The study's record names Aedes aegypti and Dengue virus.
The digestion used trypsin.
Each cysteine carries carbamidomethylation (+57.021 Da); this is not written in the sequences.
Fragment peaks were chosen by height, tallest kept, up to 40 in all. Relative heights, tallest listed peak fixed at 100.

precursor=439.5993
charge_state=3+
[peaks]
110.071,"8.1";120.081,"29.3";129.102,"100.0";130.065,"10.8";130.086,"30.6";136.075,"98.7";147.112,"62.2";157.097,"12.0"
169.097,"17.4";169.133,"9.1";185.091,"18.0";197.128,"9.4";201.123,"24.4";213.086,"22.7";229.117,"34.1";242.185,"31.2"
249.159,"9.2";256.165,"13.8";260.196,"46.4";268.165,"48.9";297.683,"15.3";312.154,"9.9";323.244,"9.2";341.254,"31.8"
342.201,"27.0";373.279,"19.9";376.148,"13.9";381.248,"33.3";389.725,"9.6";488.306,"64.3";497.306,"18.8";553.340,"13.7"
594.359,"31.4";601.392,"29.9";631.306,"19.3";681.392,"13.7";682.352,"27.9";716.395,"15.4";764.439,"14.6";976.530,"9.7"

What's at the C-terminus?
Lysine (K).

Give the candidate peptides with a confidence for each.
* LKVPDYIDLIK | very high, 99%

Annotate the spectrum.
129.102 y1-H2O, 130.086 y1-NH3, 136.075 Imm-Y, 147.112 y1, 169.133 internal-VP-CO, 185.091 internal-PD-CO, 197.128 internal-VP, 201.123 internal-ID-CO, 213.086 internal-PD, 229.117 internal-ID, 242.185 b2, 260.196 y2, 268.165 b5-H2O²⁺, 312.154 internal-VPD, 323.244 b3-H2O, 341.254 b3, 342.201 internal-IDL, 373.279 y3, 376.148 internal-PDY, 488.306 y4, 601.392 y5, 716.395 b6, 976.530 y8

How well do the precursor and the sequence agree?
Against the calculated m/z of 439.5990, the error is +0.7 ppm.

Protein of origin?
AAEL010756-PA (AaeL_AAEL010756, Q0IEG9, Aedes aegypti), residues 28 to 38.

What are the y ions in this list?
y1, y2, y3, y4, y5 and y8.

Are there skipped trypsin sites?
The missed-cleavage count is 1, with no cut after K2.